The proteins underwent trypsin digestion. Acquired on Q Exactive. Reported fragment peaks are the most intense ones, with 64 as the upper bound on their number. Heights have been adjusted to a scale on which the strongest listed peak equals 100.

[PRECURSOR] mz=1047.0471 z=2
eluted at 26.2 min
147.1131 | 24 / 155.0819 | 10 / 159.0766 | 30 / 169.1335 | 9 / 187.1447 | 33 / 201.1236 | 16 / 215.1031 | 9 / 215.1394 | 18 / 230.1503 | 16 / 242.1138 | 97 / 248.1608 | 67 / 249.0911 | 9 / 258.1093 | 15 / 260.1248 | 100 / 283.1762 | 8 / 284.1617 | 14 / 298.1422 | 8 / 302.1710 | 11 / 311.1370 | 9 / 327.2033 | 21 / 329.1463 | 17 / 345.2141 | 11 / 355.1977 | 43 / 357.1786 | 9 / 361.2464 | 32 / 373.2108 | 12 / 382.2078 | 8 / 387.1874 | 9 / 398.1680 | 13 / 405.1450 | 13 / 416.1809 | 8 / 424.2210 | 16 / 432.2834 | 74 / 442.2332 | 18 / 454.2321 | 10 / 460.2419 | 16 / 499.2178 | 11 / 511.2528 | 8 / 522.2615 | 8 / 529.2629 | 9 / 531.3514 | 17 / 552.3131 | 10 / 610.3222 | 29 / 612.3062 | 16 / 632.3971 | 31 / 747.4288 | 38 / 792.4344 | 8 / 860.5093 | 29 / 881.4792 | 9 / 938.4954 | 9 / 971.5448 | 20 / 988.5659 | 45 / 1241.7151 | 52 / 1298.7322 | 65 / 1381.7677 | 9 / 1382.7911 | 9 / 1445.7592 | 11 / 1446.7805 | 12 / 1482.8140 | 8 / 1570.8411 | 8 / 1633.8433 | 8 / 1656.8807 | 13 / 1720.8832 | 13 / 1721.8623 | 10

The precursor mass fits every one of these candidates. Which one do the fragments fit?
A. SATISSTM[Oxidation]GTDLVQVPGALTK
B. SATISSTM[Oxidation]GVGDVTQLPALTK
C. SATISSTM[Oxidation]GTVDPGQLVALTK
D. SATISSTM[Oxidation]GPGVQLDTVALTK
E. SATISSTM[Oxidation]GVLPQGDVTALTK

D
Tally of matched b and y ions: 13 for A, 13 for B, 14 for C, 18 for D and 15 for E.

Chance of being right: 0.99
What each peak is:
* 147.1131 = y1
* 155.0819 = int(GP)
* 159.0766 = b2
* 187.1447 = int(TI-CO)
* 201.1236 = int(IS)
* 215.1394 = int(TI)
* 230.1503 = y2-H2O
* 242.1138 = b3-H2O
* 248.1608 = y2
* 249.0911 = int(TM[Oxidation])
* 260.1248 = b3
* 284.1617 = int(TIS-H2O)
* 302.1710 = int(TIS)
* 345.2141 = a4
* 355.1977 = b4-H2O
* 357.1786 = int(QLD)
* 361.2464 = y3
* 373.2108 = b4
* 382.2078 = int(PGVQ)
* 387.1874 = int(DTVA)
* 432.2834 = y4
* 442.2332 = b5-H2O
* 460.2419 = b5
* 529.2629 = b6-H2O
* 531.3514 = y5
* 610.3222 = int(PGVQLD)
* 632.3971 = y6
* 747.4288 = y7
* 860.5093 = y8
* 971.5448 = y9-NH3
* 988.5659 = y9
* 1241.7151 = y12
* 1298.7322 = y13
* 1381.7677 = y14-CH4SO
* 1445.7592 = y14
* 1482.8140 = y15-CH4SO
* 1633.8433 = y16
* 1656.8807 = y17-CH4SO
* 1720.8832 = y17